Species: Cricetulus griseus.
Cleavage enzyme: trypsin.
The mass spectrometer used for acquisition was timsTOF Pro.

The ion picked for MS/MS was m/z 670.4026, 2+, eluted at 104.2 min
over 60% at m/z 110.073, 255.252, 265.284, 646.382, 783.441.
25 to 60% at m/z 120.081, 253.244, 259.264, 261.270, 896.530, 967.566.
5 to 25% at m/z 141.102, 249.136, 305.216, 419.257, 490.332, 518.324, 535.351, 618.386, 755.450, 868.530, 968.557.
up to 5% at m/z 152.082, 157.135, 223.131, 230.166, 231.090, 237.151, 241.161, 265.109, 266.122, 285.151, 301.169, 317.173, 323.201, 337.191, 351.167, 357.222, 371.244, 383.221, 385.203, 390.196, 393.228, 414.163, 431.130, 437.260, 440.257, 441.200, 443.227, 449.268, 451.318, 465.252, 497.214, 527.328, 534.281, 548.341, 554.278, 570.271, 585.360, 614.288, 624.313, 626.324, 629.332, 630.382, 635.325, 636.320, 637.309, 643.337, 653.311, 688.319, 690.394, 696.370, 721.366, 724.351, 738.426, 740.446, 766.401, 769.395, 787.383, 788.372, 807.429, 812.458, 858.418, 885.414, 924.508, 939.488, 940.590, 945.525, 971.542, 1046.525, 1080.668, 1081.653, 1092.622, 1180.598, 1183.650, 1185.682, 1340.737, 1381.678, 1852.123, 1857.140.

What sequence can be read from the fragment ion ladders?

The 2+ precursor ion, m/z 670.4026, has neutral mass 1338.791 Da.

The b series is read from the N-terminus and starts from a proton (1.007):
b1 419.257: +418.250 = N with the terminal +304.21
b2 518.324: +99.067 = V
b3 646.382: +128.058 = Q
b4 783.441: +137.059 = H
b5 896.530: +113.089 = L/I
b6 967.566: +71.036 = A
Step from the final b ion to the whole peptide (MH+ - H2O): 354.22 = unidentified residues

Combined: (+304.21)-NVQHLA{354.22}. These steps give only the mass of each gap. L is written for L/I.

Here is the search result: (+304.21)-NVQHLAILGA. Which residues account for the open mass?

ILGA weighs 354.227, for the gap of 354.22.
The whole peptide comes to 1338.794 Da, against 1338.791 measured.

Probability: 95%
Matched peaks: 419.257 is b1, 518.324 is b2, 646.382 is b3, 783.441 is b4, 896.530 is b5, 967.566 is b6, 440.257 is b5-NH3(2+), 490.332 is a2, 618.386 is a3, 755.450 is a4, 868.530 is a5, 266.122 is internal QH, 110.073 is imm(H), 305.216 is tag ion